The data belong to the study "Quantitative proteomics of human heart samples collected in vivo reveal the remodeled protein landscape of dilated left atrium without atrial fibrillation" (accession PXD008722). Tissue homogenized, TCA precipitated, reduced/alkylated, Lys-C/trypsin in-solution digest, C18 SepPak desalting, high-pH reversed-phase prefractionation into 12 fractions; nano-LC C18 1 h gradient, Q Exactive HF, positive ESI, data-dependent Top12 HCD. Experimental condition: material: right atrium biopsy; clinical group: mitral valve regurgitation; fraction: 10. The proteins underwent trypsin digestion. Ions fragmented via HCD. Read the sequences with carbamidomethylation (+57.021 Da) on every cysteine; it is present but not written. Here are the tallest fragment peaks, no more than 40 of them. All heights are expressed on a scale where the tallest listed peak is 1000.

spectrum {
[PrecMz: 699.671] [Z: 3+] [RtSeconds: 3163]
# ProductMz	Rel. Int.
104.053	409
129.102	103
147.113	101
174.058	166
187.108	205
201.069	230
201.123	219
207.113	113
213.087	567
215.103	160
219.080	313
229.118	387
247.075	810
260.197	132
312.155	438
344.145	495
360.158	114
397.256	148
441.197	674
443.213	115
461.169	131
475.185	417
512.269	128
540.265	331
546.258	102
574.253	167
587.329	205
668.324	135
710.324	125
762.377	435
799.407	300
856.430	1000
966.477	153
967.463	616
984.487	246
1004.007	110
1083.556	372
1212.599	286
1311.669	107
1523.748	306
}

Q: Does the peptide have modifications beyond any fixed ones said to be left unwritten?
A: Yes. To report: oxidation to kynurenine on W15.

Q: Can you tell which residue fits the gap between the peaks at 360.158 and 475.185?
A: Subtraction gives 115.027, which matches the residue mass of aspartate (D) (115.027).

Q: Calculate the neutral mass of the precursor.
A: Multiplying (m/z − 1.00728) by 3 gives a neutral mass of 2095.991 Da.

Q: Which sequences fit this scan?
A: MDIDVPDVEVQGPDW(+3.99)HLK
How sure: 90%

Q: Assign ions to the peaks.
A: [(104.05, "M immonium"), (129.10, "y1-H2O+"), (147.11, "y1+"), (187.11, "internal DV-CO"), (201.12, "internal DI-CO"), (213.09, "internal PD"), (215.10, "internal DV"), (219.08, "a2+"), (229.12, "internal DI"), (247.08, "b2+"), (260.20, "y2+"), (312.16, "internal DVP"), (344.15, "internal DID"), (360.16, "b3+"), (397.26, "y3+"), (441.20, "internal PDVE"), (443.21, "internal DIDV"), (475.19, "b4+"), (540.27, "internal PDVEV"), (546.26, "a5+"), (574.25, "b5+"), (587.33, "y4+"), (668.32, "internal PDVEVQ"), (762.38, "y13++"), (799.41, "y6+"), (856.43, "y7+"), (966.48, "y8-H2O+"), (967.46, "y8-NH3+"), (984.49, "y8+"), (1083.56, "y9+"), (1212.60, "y10+"), (1311.67, "y11+"), (1523.75, "y13+")]

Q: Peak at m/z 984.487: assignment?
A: That's y8+ at m/z 984.487, in other words the last 8 residues (QGPDWHLK), charge 1+.

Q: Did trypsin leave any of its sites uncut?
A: There are none.

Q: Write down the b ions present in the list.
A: b2, b3, b4 and b5.